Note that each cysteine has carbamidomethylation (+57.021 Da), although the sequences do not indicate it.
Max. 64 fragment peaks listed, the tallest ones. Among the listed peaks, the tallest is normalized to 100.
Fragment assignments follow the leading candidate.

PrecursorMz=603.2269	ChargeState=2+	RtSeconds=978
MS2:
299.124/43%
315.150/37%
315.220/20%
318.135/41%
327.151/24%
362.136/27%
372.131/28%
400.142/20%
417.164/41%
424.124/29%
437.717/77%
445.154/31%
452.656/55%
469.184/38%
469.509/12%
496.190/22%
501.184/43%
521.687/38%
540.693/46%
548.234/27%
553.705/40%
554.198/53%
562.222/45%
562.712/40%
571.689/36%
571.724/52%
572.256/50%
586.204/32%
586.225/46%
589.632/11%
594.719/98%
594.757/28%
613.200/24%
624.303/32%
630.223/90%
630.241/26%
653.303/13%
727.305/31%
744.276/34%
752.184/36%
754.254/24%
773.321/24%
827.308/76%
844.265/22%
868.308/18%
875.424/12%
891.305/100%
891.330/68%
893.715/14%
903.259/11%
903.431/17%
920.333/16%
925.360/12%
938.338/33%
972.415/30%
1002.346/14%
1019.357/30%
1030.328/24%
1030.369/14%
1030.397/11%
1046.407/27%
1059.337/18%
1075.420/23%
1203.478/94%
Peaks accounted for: 630.22 is y(4) | 744.28 is y(5) | 891.31 is y(6) | 1019.36 is y(7) | 315.15 is b(2) | 613.20 is y(4)-NH3 | 827.31 is y(6)-CH4SO | 1002.35 is y(7)-NH3 | 501.18 is y(7)-H2O++ | 445.15 is b(3)-NH3 | 594.72 is parent-NH3++
Top hit: WQM(+15.99)NPY(+79.97)DR
Confidence in the match: 99%
Runners-up: -
Mods: oxidation on M3 and phosphorylation on Y6
Chemical formula: C49H69N14O18PS
Precursor mass error: +1.6 ppm
Species: Homo sapiens
Observed mass: 1204.439 Da
Residues whose order the peaks leave open: P5-R8

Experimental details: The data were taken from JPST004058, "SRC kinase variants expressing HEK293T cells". The sample is from Homo sapiens. Conditions of this sample: strain: HEK293T; material: cell lysate; extract: TiO2 phosphopeptide enrichment. Enzyme: trypsin.